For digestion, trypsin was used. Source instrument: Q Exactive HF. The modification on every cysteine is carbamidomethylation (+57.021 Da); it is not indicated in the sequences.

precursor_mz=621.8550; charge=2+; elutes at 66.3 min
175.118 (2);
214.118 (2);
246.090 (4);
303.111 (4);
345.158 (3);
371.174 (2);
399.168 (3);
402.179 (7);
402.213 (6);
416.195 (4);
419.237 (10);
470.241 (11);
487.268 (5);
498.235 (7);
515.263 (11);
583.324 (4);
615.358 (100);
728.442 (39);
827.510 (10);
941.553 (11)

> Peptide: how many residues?
Length: 11 residues.

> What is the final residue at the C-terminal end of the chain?
R = arginine.

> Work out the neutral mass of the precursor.
The calculation (m/z − 1.00728) × 2 returns 1241.695 Da.

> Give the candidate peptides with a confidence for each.
LGMNVIPVPFR, high

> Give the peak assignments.
y5: 615.358
y6: 728.442
b5: 515.263
y8: 941.553
y3: 419.237
y7: 827.510
b5-NH3: 498.235
int GMNV: 402.179
y3-NH3: 402.213
a5: 487.268
int MN: 246.090
int GMN: 303.111
b4: 416.195
b4-NH3: 399.168
int MNV: 345.158
y1: 175.118
int NV: 214.118

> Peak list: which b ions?
b4 and b5.